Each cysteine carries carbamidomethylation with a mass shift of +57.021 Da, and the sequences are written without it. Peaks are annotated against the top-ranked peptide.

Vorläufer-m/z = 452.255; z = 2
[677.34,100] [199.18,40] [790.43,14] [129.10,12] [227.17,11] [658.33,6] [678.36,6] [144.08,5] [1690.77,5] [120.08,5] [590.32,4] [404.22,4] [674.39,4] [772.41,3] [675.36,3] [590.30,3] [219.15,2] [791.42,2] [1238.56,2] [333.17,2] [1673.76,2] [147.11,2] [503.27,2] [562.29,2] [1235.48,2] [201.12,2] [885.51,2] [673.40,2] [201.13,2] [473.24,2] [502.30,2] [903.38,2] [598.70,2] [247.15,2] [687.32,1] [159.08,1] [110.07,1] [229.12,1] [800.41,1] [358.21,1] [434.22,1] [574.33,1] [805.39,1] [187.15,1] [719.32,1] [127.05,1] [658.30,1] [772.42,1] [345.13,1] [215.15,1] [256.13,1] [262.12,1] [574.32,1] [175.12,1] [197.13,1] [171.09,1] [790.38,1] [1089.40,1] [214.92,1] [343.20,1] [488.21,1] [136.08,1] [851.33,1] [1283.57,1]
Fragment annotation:
  677.34 y7
  199.18 a2
  790.43 y8
  129.10 y1-H2O
  227.17 b2
  590.32 y6
  404.22 y4
  333.17 y3
  147.11 y1
  503.27 y5
  772.42 y8-H2O
Possible sequences: {"LLSSVAGEK": 0.99}
PTMs: none
Theoretical neutral mass: 902.5073 Da
Matched intensity: 65%
Bonds covered: 7 of 8
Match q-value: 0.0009
Order taken from the database: G7-E8

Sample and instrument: Proteins were cut into peptides with trypsin. For these measurements the instrument was Orbitrap Fusion.